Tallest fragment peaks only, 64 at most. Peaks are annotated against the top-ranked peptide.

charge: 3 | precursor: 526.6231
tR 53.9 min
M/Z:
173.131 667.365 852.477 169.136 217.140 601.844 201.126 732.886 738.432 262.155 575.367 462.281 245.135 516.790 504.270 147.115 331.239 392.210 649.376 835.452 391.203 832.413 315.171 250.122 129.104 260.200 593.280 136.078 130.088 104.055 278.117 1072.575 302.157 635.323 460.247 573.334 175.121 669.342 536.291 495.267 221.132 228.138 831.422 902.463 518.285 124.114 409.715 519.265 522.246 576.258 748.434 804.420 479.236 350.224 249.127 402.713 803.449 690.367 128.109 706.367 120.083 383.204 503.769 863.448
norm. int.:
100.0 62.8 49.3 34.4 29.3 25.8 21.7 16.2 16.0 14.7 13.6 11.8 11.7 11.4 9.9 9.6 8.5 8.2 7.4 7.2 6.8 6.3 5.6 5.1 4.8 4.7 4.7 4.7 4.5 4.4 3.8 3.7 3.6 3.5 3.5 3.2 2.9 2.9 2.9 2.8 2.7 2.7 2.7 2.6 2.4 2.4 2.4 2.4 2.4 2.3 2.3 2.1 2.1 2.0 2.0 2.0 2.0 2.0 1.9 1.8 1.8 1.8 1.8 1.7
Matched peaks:
175.12  y1 +R
262.16  y2 +S
391.20  y3 +E
635.32  y5 +PF
460.25  y8^2 +AGR
516.79  y9^2 +L
573.33  y10^2 +I
601.84  y11^2 +G
667.37  y12^2 +M
732.89  y13^2 +M
245.14  b2 +LM
831.42  y7-17
902.46  y8-17
217.14  a2
302.16  MGI internal
104.06  imm(M)
120.08  imm(F)
Possible identities:
* LMMGILAGRPFESR 0.99
PTMs: none
Chemical formula: C69H116N20O18S2
Precursor mass error: +16.3 ppm
Matched intensity: 34%
Bond coverage: 10 of 13
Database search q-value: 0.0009
From protein: 3-phosphoshikimate 1-carboxyvinyltransferase (aroA, A0A1D2LDS6)
Residues: 97-110
Probable co-eluting peptide: SLNYLMALK (2+, m/z 526.80): y1 147.12, b2 201.13, y2 260.20, b3 315.17, y3 331.24, y4 462.28, y5 575.37, y6 738.43, y7 852.48

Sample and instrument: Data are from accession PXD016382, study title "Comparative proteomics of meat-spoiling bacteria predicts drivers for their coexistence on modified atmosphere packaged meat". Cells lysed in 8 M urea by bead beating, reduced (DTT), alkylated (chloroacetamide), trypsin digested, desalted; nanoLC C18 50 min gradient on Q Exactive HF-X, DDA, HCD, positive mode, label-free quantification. Recorded for this sample: material: bacterial cells; medium: meat simulation medium; time: exponential growth phase. Enzyme: trypsin. Instrument: Q Exactive HF-X (fragmentation by HCD).